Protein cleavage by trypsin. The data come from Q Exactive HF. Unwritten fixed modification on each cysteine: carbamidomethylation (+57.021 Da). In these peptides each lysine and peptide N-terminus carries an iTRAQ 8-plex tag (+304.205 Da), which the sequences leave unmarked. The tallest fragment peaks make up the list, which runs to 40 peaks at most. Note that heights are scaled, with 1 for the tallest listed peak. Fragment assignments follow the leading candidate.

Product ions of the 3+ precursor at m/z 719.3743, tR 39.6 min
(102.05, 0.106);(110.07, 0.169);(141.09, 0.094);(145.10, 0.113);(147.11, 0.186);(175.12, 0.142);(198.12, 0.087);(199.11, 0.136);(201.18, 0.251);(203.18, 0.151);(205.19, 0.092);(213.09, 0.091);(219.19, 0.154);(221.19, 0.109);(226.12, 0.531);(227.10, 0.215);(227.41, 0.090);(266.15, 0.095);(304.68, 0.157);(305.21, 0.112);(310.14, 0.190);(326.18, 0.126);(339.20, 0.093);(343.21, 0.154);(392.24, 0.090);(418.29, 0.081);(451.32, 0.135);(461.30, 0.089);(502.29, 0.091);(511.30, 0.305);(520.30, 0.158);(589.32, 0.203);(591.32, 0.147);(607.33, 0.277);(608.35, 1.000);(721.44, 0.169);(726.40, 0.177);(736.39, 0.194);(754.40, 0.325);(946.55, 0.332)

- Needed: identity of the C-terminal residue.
  Arginine (R)

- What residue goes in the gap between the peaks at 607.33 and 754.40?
  The gap comes to 147.07. The residue that fits is phenylalanine (F), residue mass 147.07.

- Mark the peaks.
  175.12 [y1 +R], 343.21 [y3 +PA], 511.30 [y5 +PA], 608.35 [y6 +P], 304.68 [y6++], 721.44 [y7 +L], 946.55 [y9 +PQ], 392.24 [b1 +S], 520.30 [b2 +Q], 607.33 [b3 +S], 754.40 [b4 +F], 326.18 [y3-NH3], 591.32 [y6-NH3], 502.29 [b2-H2O], 589.32 [b3-H2O], 736.39 [b4-H2O], 198.12 [internal-PQ-CO], 199.11 [internal-PE-CO], 226.12 [internal-PQ], 227.10 [internal-PE], 266.15 [internal-PPA], 339.20 [internal-PQL], 102.05 [E immonium], 305.21 [tag ion]

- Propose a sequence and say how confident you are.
  SQSFPETEPQLPPAPAR [0.99]

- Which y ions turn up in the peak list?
  y1, y3, y5, y6, y7 and y9.

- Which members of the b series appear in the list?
  b1, b2, b3 and b4.